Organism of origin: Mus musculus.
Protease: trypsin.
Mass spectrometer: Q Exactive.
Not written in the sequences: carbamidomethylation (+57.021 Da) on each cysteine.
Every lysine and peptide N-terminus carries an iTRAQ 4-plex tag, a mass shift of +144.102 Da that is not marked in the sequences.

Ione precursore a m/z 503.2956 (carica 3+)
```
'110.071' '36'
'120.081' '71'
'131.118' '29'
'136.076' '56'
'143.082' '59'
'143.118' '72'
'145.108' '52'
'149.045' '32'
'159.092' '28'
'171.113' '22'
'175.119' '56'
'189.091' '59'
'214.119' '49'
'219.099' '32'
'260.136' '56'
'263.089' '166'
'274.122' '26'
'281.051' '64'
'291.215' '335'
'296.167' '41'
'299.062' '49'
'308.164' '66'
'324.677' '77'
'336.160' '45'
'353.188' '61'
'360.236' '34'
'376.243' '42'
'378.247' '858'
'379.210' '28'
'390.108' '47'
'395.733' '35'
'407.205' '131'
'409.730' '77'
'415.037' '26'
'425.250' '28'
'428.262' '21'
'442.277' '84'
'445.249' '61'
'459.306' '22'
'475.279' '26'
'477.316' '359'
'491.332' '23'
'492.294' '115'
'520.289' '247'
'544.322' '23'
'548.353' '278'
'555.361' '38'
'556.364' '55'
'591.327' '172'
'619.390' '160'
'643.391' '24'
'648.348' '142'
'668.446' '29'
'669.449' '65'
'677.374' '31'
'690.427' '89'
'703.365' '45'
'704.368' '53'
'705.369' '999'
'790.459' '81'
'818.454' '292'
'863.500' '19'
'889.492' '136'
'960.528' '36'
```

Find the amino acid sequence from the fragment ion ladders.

The 3+ precursor at m/z 503.2956 corresponds to a neutral mass of 1506.865 Da.

y ladder as read from the C-terminus, with water plus a proton (19.018) as the base:
y1 291.215: +272.197 = K(+144.10)
y2 378.247: +87.032 = S
y3 477.316: +99.069 = V
y4 548.353: +71.037 = A
y5 619.390: +71.037 = A
y6 690.427: +71.037 = A
Step from the final y ion to the whole peptide (MH+): 817.45 = a stretch of undetermined residues

Take a proton (1.007) as the start and read the b series from the N-terminus:
b1 260.136: +259.129 = D with the terminal +144.10
b2 407.205: +147.069 = F
b3 520.289: +113.084 = L/I
b4 591.327: +71.038 = A
b5 648.348: +57.021 = G
b6 705.369: +57.021 = G
b7 818.454: +113.085 = L/I
b8 889.492: +71.038 = A
b9 960.528: +71.036 = A

The peptide matched here is DFLAGGIAAAVSK; its mass is calculated as 1506.865 Da. The mass differences alone cannot distinguish L from I.

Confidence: near certain
Interpreted peaks:
m/z 291.215: y1
m/z 378.247: y2
m/z 477.316: y3
m/z 548.353: y4
m/z 619.390: y5
m/z 690.427: y6
m/z 260.136: b1
m/z 407.205: b2
m/z 520.289: b3
m/z 591.327: b4
m/z 648.348: b5
m/z 705.369: b6
m/z 818.454: b7
m/z 889.492: b8
m/z 960.528: b9
m/z 360.236: y2-H2O
m/z 459.306: y3-H2O
m/z 379.210: a2
m/z 492.294: a3
m/z 677.374: a6
m/z 790.459: a7
m/z 143.082: AA internal
m/z 143.118: GI-CO internal
m/z 171.113: GI internal
m/z 214.119: AAA internal
m/z 120.081: F immonium
m/z 145.108: whole tag